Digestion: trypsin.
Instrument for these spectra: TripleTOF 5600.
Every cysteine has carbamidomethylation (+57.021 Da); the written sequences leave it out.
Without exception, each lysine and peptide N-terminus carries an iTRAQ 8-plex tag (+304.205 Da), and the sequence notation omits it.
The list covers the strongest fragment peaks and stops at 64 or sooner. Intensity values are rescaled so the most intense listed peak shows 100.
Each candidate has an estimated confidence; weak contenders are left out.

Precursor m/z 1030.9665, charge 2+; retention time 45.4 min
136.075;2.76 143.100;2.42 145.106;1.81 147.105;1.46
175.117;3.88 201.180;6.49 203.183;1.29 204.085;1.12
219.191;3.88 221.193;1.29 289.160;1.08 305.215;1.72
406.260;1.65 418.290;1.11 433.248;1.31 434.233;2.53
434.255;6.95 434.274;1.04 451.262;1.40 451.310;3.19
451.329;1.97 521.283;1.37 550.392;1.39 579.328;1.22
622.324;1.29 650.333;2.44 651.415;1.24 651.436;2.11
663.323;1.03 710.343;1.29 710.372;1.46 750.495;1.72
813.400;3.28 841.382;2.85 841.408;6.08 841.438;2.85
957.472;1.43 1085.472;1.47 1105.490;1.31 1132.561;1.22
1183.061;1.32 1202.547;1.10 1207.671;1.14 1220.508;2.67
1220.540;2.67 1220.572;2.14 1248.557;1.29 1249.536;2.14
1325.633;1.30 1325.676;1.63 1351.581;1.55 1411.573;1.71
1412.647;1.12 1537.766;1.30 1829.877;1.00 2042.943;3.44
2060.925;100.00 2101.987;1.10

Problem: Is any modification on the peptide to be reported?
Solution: No, nothing to report.

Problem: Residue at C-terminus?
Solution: R = arginine.

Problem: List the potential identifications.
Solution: ESEYYEDMMQYLR (99%)

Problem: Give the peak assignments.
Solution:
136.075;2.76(immonium Y) 143.100;2.42(unknown) 145.106;1.81(unknown) 147.105;1.46(unknown)
175.117;3.88(y1) 201.180;6.49(unknown) 203.183;1.29(unknown) 204.085;1.12(unknown)
219.191;3.88(unknown) 221.193;1.29(unknown) 289.160;1.08(unknown) 305.215;1.72(tag ion)
406.260;1.65(a1) 418.290;1.11(unknown) 433.248;1.31(unknown) 434.233;2.53(y3-NH3)
434.255;6.95(b1) 434.274;1.04(unknown) 451.262;1.40(y3) 451.310;3.19(unknown)
451.329;1.97(unknown) 521.283;1.37(b2) 550.392;1.39(unknown) 579.328;1.22(y4)
622.324;1.29(a3) 650.333;2.44(b3) 651.415;1.24(unknown) 651.436;2.11(unknown)
663.323;1.03(unknown) 710.343;1.29(unknown) 710.372;1.46(y5) 750.495;1.72(unknown)
813.400;3.28(b4) 841.382;2.85(unknown) 841.408;6.08(y6) 841.438;2.85(unknown)
957.472;1.43(unknown) 1085.472;1.47(y8) 1105.490;1.31(b6) 1132.561;1.22(unknown)
1183.061;1.32(unknown) 1202.547;1.10(unknown) 1207.671;1.14(unknown) 1220.508;2.67(unknown)
1220.540;2.67(b7) 1220.572;2.14(unknown) 1248.557;1.29(y9) 1249.536;2.14(unknown)
1325.633;1.30(unknown) 1325.676;1.63(unknown) 1351.581;1.55(b8) 1411.573;1.71(unknown)
1412.647;1.12(unknown) 1537.766;1.30(unknown) 1829.877;1.00(unknown) 2042.943;3.44(unknown)
2060.925;100.00(p) 2101.987;1.10(unknown)